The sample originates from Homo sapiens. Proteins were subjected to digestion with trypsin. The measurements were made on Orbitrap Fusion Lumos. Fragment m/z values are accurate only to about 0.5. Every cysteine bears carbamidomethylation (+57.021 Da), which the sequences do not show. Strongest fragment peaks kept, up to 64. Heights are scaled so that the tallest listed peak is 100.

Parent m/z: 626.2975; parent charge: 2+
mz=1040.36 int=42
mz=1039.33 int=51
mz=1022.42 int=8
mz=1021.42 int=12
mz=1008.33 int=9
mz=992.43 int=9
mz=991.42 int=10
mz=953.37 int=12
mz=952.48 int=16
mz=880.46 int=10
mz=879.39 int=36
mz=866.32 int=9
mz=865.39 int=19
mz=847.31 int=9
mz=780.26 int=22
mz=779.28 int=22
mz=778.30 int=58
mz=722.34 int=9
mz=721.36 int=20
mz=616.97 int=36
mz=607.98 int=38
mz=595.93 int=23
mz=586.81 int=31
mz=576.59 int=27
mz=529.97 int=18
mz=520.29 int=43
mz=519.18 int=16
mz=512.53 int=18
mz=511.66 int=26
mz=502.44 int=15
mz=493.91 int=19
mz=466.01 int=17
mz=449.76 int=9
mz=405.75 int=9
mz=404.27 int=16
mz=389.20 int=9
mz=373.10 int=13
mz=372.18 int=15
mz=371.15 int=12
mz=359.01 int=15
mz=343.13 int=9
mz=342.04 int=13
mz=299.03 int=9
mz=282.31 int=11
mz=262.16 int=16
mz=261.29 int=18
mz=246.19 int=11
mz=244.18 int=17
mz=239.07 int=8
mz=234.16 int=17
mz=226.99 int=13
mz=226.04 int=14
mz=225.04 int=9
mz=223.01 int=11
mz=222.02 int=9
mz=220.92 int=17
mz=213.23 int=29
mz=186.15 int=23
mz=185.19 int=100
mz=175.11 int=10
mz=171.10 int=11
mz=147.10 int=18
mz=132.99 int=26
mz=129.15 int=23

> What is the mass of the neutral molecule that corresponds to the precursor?
In daltons, 1250.580, from (m/z − 1.00728) × 2.

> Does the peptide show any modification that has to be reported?
None to report.

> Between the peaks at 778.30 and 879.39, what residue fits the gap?
Difference 101.09, in line with threonine (T) (residue mass 101.05).

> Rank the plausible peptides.
LVCTGSDDGTVK
Confidence: 99%

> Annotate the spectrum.
129.15 y(1)-H2O
147.10 y(1)
185.19 a(2)
213.23 b(2)
246.19 y(2)
404.27 y(4)
519.18 y(5)
520.29 y(10)²⁺
616.97 precursor-H2O²⁺
721.36 y(7)
722.34 y(7) iso1
778.30 y(8)
779.28 y(8) iso1
879.39 y(9)
880.46 y(9) iso1
1021.42 y(10)-H2O
1039.33 y(10)
1040.36 y(10) iso1

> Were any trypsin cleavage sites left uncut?
It has none.

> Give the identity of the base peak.
The signal at m/z 185.19 is annotated a(2): the first 2 residues (LV), charge 1+, minus CO.